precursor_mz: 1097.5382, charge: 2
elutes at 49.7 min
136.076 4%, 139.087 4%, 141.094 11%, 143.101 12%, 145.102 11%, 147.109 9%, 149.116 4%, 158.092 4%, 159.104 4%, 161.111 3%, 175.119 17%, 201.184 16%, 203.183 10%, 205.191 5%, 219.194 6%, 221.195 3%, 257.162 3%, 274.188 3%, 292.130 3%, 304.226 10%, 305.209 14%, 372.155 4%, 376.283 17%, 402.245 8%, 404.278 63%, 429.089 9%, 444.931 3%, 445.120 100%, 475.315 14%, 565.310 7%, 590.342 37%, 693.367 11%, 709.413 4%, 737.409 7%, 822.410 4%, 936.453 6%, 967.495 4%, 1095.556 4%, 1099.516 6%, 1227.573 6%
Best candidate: [iTRAQ8plex]-VADFTEQYNEQYGAVR
Match probability: 0.99
PTMs: an iTRAQ 8-plex tag on the N-terminus | Elemental formula: C90[13C]7H144N25[15N]O32 | Precursor error: -1.2 ppm | Share of listed intensity explained: 53% | Bonds covered: 13 of 15 | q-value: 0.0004 | From protein: RNA-binding protein 4B (Rbm4b, Q64LC9) | Order not shown by the fragments: T5-E6, G13-A14
Peak annotations:
| m/z | ion |
|---|---|
| 175.119 | y1 |
| 274.188 | y2 |
| 402.245 | y4 |
| 565.310 | y5 |
| 693.367 | y6 |
| 822.410 | y7 |
| 936.453 | y8 |
| 1099.516 | y9 |
| 1227.573 | y10 |
| 404.278 | b1 |
| 475.315 | b2 |
| 590.342 | b3 |
| 737.409 | b4 |
| 967.495 | b6 |
| 1095.556 | b7 |
| 158.092 | y1-NH3 |
| 257.162 | y2-NH3 |
| 376.283 | a1 |
| 709.413 | a4 |
| 292.130 | internal QY |
| 372.155 | internal NEQ |
| 136.076 | immonium Y |
| 305.209 | cleaved tag |

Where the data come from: The sample derives from Rattus rattus. Sample details: material: INS-1E insulinoma cells; strain: INS-1E. Protein digestion was performed with trypsin. Setup: LTQ Orbitrap Velos, HCD.